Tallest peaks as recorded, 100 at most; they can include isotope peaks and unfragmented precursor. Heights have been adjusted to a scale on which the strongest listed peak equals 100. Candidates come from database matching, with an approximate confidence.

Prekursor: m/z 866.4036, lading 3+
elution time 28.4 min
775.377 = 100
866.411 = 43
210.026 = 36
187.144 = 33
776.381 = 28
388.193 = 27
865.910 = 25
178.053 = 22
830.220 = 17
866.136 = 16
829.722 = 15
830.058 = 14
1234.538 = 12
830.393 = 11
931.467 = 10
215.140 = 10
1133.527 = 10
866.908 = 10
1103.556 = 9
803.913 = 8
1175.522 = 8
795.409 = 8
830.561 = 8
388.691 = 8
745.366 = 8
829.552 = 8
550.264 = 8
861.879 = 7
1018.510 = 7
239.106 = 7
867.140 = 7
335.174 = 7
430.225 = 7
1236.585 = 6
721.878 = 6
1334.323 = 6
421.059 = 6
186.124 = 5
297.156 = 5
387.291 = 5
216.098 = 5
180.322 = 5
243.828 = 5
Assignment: TISQIKSESEMETDSGVPQNTGMK
Confidence in the match: 90%
Chemical formula: C105H177N29O43S2; Calculated mass: 2596.1996 Da; Error: -4.1 ppm; Bond coverage: 9 of 23; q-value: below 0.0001; Organism: Homo sapiens; Precursor neutral mass: 2596.189 Da
Fragment ions: 187.144 is a2, 215.140 is b2, 216.098 is internal-SQ, 335.174 is y3, 388.193 is y7 2+, 388.691 is y7 2+ isotope, 430.225 is b4, 550.264 is y5, 775.377 is y7, 776.381 is y7 isotope, 866.411 is parent 3+, 931.467 is y9, 1018.510 is y10, 1103.556 is b10, 1133.527 is y11

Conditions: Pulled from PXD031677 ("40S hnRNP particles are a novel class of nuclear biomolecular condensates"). Taxonomy: Homo sapiens. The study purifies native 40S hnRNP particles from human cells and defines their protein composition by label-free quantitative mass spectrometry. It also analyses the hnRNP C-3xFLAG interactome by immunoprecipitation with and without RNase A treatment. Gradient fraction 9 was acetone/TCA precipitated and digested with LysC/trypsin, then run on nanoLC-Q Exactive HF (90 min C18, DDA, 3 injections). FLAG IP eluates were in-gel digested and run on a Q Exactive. Digestion protease: trypsin.